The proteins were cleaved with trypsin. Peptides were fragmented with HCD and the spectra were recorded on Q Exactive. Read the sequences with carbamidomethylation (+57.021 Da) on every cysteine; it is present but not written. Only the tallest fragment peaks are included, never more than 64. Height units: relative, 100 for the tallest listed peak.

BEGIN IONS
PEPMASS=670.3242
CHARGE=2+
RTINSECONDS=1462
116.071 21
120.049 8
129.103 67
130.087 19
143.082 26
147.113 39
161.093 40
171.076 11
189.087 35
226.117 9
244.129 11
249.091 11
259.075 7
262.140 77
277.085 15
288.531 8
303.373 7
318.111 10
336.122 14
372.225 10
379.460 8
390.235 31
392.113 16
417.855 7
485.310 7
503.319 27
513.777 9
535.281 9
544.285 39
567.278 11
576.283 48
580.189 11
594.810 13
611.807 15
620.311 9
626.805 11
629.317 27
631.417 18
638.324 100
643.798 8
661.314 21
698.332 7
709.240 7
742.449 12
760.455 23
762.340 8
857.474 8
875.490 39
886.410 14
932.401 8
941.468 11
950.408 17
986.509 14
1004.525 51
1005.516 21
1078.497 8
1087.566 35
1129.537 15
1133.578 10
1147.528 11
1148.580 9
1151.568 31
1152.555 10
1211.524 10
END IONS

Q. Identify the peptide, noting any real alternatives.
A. STM[Oxidation]EDEKLKDK [0.99]

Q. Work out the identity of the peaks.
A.
ion	m/z
parent-CH4SO++	638.324
y2	262.140
y1-H2O	129.103
y8	1004.525
y9++	576.283
a2	161.093
y9-CH4SO++	544.285
y7	875.490
y1	147.113
b2	189.087
y9-CH4SO	1087.566
y9	1151.568
y3	390.235
y4	503.319
y6	760.455
parent-H2O++	661.314
y1-NH3	130.087
y5	631.417
b8	950.408
internal M[Oxidation]ED	392.113
b10-CH4SO	1129.537
internal M[Oxidation]E	277.085
b3	336.122
b8-CH4SO	886.410
y8-H2O	986.509
y10-CH4SO++	594.810
y6-H2O	742.449
internal TM[Oxidation]	249.091
y9-H2O++	567.278
b2-H2O	171.076
b5	580.189
y10++	626.805
y2-H2O	244.129
b3-H2O	318.111
y3-H2O	372.225
y7-H2O	857.474
b8-H2O	932.401
internal M[Oxidation]E-H2O	259.075
b6	709.240
y4-H2O	485.310

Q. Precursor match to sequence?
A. theoretical_mz=670.3241; error=+0.1 ppm.

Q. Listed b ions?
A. b2, b3, b5, b6 and b8.

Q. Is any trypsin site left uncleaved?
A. It contains 2, located after K7 and K9.